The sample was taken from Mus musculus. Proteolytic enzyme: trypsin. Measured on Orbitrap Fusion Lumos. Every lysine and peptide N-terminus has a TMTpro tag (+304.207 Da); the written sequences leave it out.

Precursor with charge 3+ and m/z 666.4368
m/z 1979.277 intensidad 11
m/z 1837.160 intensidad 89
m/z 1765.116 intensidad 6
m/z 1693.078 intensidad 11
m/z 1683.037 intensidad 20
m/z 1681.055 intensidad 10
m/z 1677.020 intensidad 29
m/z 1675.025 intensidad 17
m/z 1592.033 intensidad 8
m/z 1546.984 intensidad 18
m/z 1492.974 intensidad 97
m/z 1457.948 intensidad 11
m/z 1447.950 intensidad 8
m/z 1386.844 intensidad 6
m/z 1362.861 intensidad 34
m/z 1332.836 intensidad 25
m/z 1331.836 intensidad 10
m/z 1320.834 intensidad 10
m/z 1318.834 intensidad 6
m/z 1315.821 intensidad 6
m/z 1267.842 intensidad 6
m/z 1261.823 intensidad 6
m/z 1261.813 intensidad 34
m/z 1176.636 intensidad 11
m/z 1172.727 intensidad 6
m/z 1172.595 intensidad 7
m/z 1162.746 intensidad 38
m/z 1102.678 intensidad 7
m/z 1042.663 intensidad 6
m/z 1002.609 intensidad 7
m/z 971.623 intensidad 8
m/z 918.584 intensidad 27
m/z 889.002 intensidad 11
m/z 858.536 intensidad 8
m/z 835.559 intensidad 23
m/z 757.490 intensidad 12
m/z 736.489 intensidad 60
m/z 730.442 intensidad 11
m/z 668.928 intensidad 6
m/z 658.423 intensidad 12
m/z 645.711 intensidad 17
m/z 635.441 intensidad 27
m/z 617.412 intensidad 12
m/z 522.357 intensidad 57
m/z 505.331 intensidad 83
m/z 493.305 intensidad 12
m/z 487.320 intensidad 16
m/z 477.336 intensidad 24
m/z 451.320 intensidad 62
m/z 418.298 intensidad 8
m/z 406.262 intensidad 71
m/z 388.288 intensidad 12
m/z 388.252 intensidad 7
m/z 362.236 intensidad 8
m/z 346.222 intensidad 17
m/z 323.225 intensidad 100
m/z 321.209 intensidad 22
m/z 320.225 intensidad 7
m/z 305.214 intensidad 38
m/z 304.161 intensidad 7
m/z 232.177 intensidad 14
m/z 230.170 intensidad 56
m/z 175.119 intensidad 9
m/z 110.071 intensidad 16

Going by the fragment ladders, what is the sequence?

For precursor m/z 666.4368 and charge 3+: neutral mass 1996.289 Da.

Reading from the C-terminal end, the y series starts at water plus a proton (19.018):
y1 451.320: +432.302 = K(+304.21)
y2 522.357: +71.037 = A
y3 635.441: +113.084 = L/I
y4 736.489: +101.048 = T
y5 835.559: +99.070 = V
y(n) 1492.974: +657.415 = a gap, left open
y(n) 1592.033: +99.059 = V
Gap from the last y ion to MH+: 405.26 = T with the terminal +304.21

b ladder, read from the N-terminal end, beginning with a proton (1.007):
b1 406.262: +405.255 = T with the terminal +304.21
b2 505.331: +99.069 = V
b4 730.442: +225.111 = possibly P + Q (order not shown)
b5 1162.746: +432.304 = K(+304.21)
b6 1261.813: +99.067 = V
b7 1362.861: +101.048 = T
b9 1546.984: +184.123 = possibly A + L/I (order not shown)
The last b ion falls 432.30 short of MH+ minus water, which corresponds to K(+304.21)

Combined: TV(225.111 Da)KVTLAK. These steps give only the mass of each gap. Leu and Ile weigh the same, so both are written L.

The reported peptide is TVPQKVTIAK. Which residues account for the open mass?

The gap of 225.111 is PQ, calculated 225.111.
The peptide's calculated mass is 1996.287 Da.

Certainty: near certain
Interpreted peaks: 305.214 is cleaved tag, 406.262 is b1+, 451.320 is y1+, 477.336 is a2+, 487.320 is b2-H2O+, 505.331 is b2+, 522.357 is y2+, 635.441 is y3+, 658.423 is internal-PQK, 730.442 is b4+, 736.489 is y4+, 757.490 is internal-VPQK, 835.559 is y5+, 858.536 is internal-PQKVT, 971.623 is internal-PQKVTI, 1162.746 is b5+, 1261.813 is b6+, 1362.861 is b7+, 1492.974 is y8+, 1546.984 is b9+, 1592.033 is y9+